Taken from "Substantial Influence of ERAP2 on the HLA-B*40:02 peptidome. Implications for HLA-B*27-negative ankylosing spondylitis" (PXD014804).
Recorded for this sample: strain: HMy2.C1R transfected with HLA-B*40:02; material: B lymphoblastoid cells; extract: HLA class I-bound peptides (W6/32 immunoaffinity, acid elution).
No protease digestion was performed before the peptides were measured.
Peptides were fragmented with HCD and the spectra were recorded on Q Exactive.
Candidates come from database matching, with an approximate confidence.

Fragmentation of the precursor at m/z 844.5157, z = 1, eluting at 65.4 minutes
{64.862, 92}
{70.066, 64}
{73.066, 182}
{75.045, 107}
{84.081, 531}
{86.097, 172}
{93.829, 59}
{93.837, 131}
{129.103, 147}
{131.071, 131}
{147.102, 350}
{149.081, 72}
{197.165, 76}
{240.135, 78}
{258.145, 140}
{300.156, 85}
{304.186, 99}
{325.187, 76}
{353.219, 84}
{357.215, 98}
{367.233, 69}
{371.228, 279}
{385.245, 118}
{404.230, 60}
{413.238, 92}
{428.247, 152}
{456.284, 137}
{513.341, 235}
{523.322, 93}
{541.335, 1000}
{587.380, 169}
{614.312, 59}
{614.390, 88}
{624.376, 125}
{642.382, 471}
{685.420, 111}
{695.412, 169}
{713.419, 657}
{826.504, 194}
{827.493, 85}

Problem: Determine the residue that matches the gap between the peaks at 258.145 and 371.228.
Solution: The peaks are 113.083 apart, matching leucine or isoleucine (L/I) with residue mass 113.084.

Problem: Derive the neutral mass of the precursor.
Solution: Multiplying (m/z − 1.00728) by 1 gives a neutral mass of 843.508 Da.

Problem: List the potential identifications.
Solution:
* KELGITAL (very strong, 99%)

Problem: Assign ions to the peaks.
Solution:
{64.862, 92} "?"
{70.066, 64} "?"
{73.066, 182} "?"
{75.045, 107} "?"
{84.081, 531} "Imm-K-NH3"
{86.097, 172} "Imm-L/I"
{93.829, 59} "?"
{93.837, 131} "?"
{129.103, 147} "?"
{131.071, 131} "?"
{147.102, 350} "?"
{149.081, 72} "?"
{197.165, 76} "?"
{240.135, 78} "?"
{258.145, 140} "b2"
{300.156, 85} "int. ELG"
{304.186, 99} "y3"
{325.187, 76} "?"
{353.219, 84} "?"
{357.215, 98} "?"
{367.233, 69} "?"
{371.228, 279} "b3"
{385.245, 118} "int. LGIT"
{404.230, 60} "?"
{413.238, 92} "int. ELGI"
{428.247, 152} "b4"
{456.284, 137} "y5-H2O"
{513.341, 235} "a5"
{523.322, 93} "b5-H2O"
{541.335, 1000} "b5"
{587.380, 169} "y6"
{614.312, 59} "?"
{614.390, 88} "a6"
{624.376, 125} "b6-H2O"
{642.382, 471} "b6"
{685.420, 111} "a7"
{695.412, 169} "b7-H2O"
{713.419, 657} "b7"
{826.504, 194} "parent-H2O"
{827.493, 85} "parent-NH3"

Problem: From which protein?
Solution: Small ribosomal subunit protein uS11 (RPS14, P62263), residues 86 to 93.

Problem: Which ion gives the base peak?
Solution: Identity of m/z 541.335: b5 - the first 5 residues (KELGI), charge 1+.

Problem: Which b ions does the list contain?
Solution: b2, b3, b4, b5, b6 and b7.